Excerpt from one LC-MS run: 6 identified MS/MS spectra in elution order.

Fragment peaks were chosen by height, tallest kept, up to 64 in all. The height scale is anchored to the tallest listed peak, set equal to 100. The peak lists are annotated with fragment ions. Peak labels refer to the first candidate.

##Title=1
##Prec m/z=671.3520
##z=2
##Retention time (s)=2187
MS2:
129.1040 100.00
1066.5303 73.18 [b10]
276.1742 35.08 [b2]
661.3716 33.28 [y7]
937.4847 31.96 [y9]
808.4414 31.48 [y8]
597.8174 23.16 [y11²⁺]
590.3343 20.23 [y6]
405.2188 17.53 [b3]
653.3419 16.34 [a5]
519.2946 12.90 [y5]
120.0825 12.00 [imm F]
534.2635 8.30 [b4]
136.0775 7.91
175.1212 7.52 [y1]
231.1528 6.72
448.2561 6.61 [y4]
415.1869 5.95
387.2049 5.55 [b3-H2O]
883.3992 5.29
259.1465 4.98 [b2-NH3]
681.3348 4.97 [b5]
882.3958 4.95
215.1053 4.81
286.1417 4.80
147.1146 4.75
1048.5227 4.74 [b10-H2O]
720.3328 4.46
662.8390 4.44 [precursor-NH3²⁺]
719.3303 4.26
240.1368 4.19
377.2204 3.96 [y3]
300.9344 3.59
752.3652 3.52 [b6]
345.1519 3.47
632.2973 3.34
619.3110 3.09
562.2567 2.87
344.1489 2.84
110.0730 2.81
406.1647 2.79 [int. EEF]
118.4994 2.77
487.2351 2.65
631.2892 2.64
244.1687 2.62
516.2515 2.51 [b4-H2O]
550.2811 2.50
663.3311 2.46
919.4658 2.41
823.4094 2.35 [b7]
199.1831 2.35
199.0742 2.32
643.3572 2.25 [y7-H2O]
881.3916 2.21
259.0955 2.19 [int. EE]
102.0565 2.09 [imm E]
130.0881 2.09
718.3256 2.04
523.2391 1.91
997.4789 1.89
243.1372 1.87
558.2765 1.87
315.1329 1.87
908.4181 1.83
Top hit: FKEEFAAAATTR (99%)
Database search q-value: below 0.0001

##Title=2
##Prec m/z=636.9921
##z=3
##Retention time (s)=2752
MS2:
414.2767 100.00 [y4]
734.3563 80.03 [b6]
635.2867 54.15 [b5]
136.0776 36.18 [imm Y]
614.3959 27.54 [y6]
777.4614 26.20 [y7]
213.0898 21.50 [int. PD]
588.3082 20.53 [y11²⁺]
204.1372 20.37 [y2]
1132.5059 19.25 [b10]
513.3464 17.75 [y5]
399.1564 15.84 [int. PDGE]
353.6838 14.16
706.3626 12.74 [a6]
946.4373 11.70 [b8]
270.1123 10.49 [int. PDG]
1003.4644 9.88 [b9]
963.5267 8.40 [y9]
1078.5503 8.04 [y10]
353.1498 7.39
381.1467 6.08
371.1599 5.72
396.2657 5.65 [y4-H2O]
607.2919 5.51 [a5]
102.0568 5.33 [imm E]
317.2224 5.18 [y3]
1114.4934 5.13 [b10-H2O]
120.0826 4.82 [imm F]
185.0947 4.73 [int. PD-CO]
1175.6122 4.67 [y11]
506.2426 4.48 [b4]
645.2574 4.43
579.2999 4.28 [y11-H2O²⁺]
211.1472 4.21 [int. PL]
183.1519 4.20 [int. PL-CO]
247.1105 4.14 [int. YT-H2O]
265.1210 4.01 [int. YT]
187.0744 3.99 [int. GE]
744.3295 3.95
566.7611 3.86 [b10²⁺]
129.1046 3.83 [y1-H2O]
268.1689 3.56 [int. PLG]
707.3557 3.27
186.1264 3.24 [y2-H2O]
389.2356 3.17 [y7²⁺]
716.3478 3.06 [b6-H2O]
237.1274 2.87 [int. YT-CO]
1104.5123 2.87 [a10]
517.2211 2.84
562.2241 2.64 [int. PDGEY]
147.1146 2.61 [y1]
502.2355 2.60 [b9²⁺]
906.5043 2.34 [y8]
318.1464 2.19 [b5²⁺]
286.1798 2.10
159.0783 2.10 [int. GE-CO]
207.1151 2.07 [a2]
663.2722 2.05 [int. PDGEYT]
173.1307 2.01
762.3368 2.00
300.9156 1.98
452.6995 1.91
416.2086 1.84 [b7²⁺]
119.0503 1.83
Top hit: SFRDEVPDGEYTVPLGK (99%)
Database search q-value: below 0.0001

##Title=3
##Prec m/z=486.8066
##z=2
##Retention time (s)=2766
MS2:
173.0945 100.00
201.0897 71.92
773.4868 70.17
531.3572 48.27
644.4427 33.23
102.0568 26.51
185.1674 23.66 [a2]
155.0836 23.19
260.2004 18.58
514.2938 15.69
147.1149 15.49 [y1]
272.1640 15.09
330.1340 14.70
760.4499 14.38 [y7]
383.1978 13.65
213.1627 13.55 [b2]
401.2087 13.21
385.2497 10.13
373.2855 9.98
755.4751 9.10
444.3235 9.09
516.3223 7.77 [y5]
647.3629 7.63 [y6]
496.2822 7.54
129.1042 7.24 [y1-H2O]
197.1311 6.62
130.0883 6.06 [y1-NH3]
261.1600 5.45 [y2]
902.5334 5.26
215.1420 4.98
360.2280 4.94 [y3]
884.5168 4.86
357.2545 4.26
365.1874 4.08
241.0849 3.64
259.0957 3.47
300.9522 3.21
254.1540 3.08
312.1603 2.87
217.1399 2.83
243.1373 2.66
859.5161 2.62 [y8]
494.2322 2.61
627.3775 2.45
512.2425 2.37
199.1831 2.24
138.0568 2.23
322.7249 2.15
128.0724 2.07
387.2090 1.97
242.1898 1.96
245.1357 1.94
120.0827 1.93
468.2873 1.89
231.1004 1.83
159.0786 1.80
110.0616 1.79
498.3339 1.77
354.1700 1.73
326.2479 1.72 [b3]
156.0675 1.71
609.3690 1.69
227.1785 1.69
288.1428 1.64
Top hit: IVIMGVVNK (90%)
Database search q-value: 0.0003
Likely interfering peptide: AEEISALIK (2+, m/z 487.29): 201.0897 b2 | 260.2004 y2 | 330.1340 b3 | 373.2855 y3 | 444.3235 y4 | 531.3572 y5 | 644.4427 y6 | 773.4868 y7 | 902.5334 y8

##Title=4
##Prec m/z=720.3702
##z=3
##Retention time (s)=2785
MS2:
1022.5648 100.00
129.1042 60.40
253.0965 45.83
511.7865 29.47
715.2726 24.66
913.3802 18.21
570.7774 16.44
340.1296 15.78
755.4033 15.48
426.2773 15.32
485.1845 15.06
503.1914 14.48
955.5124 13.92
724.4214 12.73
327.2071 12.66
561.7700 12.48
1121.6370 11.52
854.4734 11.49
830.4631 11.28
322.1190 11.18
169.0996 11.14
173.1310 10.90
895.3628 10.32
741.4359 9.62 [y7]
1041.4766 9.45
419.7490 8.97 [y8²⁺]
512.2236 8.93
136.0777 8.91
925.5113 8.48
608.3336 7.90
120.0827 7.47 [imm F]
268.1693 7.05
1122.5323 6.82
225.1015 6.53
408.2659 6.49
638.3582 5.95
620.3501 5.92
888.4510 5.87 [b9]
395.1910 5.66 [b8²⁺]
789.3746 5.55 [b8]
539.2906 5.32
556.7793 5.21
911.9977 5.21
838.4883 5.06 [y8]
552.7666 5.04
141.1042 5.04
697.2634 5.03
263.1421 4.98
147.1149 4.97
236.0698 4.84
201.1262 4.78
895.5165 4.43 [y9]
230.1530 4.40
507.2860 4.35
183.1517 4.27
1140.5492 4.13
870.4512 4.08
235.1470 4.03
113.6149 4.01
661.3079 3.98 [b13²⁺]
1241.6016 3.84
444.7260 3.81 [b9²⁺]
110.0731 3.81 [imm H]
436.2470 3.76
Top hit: AADSHLGHVFNDGPPELGGLR (90%)
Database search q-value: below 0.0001

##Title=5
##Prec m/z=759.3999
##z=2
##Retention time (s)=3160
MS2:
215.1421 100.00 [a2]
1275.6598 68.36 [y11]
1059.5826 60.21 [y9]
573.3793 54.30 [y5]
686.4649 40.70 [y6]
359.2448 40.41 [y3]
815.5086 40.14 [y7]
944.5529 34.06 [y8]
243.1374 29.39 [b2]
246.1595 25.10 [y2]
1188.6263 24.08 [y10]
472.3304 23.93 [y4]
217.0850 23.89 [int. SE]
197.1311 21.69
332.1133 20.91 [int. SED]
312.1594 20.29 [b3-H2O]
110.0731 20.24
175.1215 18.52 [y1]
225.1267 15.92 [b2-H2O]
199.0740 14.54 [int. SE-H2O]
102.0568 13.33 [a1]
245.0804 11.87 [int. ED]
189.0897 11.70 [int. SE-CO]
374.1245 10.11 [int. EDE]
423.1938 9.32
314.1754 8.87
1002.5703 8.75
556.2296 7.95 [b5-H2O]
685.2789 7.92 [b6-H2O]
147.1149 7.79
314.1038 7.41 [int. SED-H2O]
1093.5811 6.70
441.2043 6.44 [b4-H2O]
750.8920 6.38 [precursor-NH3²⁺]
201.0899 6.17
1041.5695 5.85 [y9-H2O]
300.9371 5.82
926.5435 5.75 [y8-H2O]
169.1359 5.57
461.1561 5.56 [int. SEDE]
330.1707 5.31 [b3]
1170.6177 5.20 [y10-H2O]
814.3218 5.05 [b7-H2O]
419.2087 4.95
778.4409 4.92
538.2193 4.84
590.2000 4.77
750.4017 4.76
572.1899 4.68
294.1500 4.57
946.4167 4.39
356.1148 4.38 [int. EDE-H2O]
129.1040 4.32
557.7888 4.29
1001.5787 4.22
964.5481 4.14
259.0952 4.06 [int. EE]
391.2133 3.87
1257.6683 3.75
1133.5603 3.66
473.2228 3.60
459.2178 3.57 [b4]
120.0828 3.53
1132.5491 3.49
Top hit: ELSEDEELTILAR (99%)
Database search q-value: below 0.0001

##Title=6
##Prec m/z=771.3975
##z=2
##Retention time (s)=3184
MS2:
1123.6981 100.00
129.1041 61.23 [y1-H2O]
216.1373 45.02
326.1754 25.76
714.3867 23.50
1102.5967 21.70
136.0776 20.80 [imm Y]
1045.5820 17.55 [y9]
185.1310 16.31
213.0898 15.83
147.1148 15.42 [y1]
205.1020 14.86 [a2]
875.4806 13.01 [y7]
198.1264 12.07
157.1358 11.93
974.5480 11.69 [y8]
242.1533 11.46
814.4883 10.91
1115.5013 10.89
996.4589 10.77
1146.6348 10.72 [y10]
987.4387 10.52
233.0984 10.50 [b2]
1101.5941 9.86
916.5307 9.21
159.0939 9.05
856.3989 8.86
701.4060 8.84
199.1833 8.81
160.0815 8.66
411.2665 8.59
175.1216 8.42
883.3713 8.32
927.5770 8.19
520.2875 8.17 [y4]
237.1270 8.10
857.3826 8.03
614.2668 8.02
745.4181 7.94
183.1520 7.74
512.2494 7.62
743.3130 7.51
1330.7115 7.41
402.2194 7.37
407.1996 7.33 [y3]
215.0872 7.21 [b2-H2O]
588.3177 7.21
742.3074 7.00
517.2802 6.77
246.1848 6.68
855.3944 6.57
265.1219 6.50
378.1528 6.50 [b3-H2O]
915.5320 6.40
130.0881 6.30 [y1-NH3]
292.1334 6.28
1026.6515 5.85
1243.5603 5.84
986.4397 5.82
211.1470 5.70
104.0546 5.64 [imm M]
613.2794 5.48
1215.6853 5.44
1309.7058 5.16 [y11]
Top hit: MTYTAVNQILMEK (99%)
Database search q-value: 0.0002
Likely interfering peptide: LPDIGEGIAEGEIVK (2+, m/z 770.43): 211.1470 b2 | 246.1848 y2 | 326.1754 b3 | 745.4181 y7 | 915.5320 y9 | 1101.5941 y11

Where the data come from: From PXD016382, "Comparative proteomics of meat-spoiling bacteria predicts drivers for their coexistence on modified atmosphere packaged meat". Sample details: material: bacterial cells; medium: meat simulation medium; time: exponential growth phase. enzyme=trypsin. Fragmentation by HCD; spectra measured on Q Exactive HF-X.